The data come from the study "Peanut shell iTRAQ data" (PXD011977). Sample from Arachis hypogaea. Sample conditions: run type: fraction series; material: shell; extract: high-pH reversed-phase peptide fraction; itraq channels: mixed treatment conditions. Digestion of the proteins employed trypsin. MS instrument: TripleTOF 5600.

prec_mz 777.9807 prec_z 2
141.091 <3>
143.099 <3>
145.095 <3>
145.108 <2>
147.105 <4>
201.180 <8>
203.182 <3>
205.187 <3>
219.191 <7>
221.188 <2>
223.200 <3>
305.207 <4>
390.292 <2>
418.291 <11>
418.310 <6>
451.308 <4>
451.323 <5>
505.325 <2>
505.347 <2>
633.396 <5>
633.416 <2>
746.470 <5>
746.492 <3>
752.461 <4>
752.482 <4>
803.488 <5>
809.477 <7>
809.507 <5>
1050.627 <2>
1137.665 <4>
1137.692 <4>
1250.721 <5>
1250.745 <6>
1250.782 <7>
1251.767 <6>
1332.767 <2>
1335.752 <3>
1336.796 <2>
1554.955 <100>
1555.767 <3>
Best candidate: (+304.21)-ISQLGPGFK(+304.21)
Est. probability: 99%
Formula: C58[13C]14H119N17[15N]2O18
Calculated monoisotopic mass: 1553.9391 Da
Share of listed intensity explained: 58%
Bonds covered: 6 of 8
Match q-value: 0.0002
Protein's organism: Arachis hypogaea
Measured neutral mass: 1553.947 Da
Peaks accounted for: 1554.955 is precursor | 418.291 is b1 | 809.477 is y5 | 746.470 is b4 | 633.396 is b3 | 803.488 is b5 | 451.323 is y1 | 1137.665 is y8 | 752.461 is y4 | 505.325 is b2 | 1050.627 is y7